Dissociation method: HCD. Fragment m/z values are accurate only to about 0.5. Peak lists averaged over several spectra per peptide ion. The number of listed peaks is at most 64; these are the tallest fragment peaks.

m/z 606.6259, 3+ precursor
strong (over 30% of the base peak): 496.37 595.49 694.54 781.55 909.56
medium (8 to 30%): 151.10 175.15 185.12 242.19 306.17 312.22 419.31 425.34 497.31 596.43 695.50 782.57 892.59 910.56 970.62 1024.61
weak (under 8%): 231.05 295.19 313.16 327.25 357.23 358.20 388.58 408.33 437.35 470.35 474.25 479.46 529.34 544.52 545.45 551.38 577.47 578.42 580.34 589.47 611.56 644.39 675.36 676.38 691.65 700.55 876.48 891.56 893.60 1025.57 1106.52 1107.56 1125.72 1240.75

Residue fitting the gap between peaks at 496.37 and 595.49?
The spacing comes out at 99.12. That corresponds to valine (V), residue mass 99.07.

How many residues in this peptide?
The peptide has 16 residues.

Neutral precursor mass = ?
It comes to 1816.856 Da, via (m/z − 1.00728) × 3.

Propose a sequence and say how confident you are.
TM[Oxidation]GLC[Carbamidomethyl]NTDQSVVALHR
Estimated confidence: 0.99

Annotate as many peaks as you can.
175.15 = y1 +R; 312.22 = y2 +H; 425.34 = y3 +L; 496.37 = y4 +A; 595.49 = y5 +V; 694.54 = y6 +V; 781.55 = y7 +S; 909.56 = y8 +Q; 1024.61 = y9 +D; 1125.72 = y10 +T; 700.55 = y12++ +C[Carbamidomethyl]N; 306.17 = b3 +TM[Oxidation]G; 419.31 = b4 +L; 295.19 = y2-NH3; 408.33 = y3-NH3; 577.47 = y5-H2O; 578.42 = y5-NH3; 891.56 = y8-H2O; 892.59 = y8-NH3; 611.56 = y11-H2O++; 675.36 = b6-H2O; 1106.52 = b10-H2O; 497.31 = y4 iso1; 596.43 = y5 iso1; 695.50 = y6 iso1; 782.57 = y7 iso1; 893.60 = y8-NH3 iso1; 910.56 = y8 iso1; 1025.57 = y9 iso1; 1107.56 = b10-H2O iso1

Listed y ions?
y1, y2, y3, y4, y5, y6, y7, y8, y9, y10 and y12.